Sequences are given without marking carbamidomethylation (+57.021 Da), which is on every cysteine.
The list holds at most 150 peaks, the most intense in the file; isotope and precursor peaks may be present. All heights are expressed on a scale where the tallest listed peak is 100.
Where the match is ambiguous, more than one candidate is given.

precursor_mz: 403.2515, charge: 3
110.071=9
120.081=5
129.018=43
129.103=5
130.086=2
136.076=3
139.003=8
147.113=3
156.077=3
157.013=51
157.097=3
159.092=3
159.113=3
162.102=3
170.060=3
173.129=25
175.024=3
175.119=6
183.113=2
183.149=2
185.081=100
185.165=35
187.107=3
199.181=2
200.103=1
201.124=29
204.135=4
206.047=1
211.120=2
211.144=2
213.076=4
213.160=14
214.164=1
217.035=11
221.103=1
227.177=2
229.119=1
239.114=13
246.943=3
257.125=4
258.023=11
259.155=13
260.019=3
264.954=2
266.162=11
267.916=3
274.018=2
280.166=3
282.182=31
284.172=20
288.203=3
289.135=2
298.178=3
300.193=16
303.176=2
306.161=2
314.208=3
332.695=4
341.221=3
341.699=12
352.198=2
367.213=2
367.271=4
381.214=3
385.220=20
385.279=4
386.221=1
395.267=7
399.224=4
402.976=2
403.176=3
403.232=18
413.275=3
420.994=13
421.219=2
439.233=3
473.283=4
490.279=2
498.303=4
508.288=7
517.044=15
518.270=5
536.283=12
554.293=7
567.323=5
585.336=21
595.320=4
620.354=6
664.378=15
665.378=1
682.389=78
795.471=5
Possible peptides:
1. IVSLIPSITHK (very high, 99%)
Molecular formula: C56H98N14O15
Share of listed intensity explained: 42%
Cleavages seen: 9 of 10
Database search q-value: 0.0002
Stretches of unproven order: I1-V2
Ions assigned: 110.07 Imm-H, 129.10 y1-H2O, 130.09 y1-NH3, 147.11 y1, 185.17 a2, 213.16 b2, 214.16 b2 isotope, 266.16 y2-H2O, 280.17 IPS-H2O internal, 282.18 b3-H2O, 284.17 y2, 298.18 IPS internal, 300.19 b3, 314.21 SLI internal, 332.70 y6-H2O++, 341.70 y6++, 352.20 ITH internal, 367.21 y3-H2O, 385.22 y3, 385.28 a4, 386.22 y3 isotope, 395.27 b4-H2O, 399.22 PSIT internal, 413.28 b4, 439.23 SITH internal, 498.30 y4, 536.28 PSITH internal, 567.32 y5-H2O, 585.34 y5, 664.38 y6-H2O, 665.38 y6-H2O isotope, 682.39 y6, 795.47 y7

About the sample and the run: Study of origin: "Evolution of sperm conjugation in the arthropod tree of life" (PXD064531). The sample: organism: Cuerna striata; material: spermatostyles (pooled from several males); extract: SDS-PAGE gel slice, in-gel tryptic digest; fraction: gel slice 3. Protein cleavage by trypsin. Mass spectrometer: Orbitrap Fusion Lumos.